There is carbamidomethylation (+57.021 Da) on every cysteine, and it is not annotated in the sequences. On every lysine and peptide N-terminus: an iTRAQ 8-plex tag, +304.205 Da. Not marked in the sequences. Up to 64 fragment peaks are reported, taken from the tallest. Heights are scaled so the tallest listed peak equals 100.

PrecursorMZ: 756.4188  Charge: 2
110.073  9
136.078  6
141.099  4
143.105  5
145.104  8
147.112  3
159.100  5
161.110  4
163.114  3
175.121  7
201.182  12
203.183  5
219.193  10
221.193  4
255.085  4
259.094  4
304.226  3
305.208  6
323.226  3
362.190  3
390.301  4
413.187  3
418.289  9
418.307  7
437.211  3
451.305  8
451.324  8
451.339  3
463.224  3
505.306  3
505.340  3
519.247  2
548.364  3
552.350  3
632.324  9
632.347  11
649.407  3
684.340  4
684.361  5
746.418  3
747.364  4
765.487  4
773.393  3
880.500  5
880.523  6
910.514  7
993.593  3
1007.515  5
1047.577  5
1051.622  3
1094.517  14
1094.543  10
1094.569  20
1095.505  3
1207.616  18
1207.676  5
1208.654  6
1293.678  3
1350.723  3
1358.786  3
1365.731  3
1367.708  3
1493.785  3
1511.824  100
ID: ISFIDLAGSER, probability 85% / LSFIDLAGSER, probability 5%
The I/L forms fit the peaks equally well.
Modified residues: only the fixed ones
Chemical formula: C60[13C]7H110N17[15N]O21
Monoisotopic mass: 1510.8298 Da
Precursor mass error: -4.5 ppm
Explained intensity: 15%
Bond coverage: 6 of 10
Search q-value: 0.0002
Neutral mass: 1510.823 Da
Residues whose order the peaks leave open: F3-I4, A7-E10
Peak annotations for the first candidate: y1 = 175.121 | y5 = 519.247 | y6 = 632.347 | y7 = 747.364 | y9 = 1007.515 | y10 = 1094.543 | b1 = 418.289 | b4 = 765.487 | b5 = 880.500 | b6 = 993.593 | a1 = 390.301

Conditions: The sample was sourced from Arachis hypogaea. Recorded for this sample: run type: fraction series; material: shell; extract: high-pH reversed-phase peptide fraction; itraq channels: mixed treatment conditions. Proteins were proteolysed with trypsin. MS instrument: TripleTOF 5600.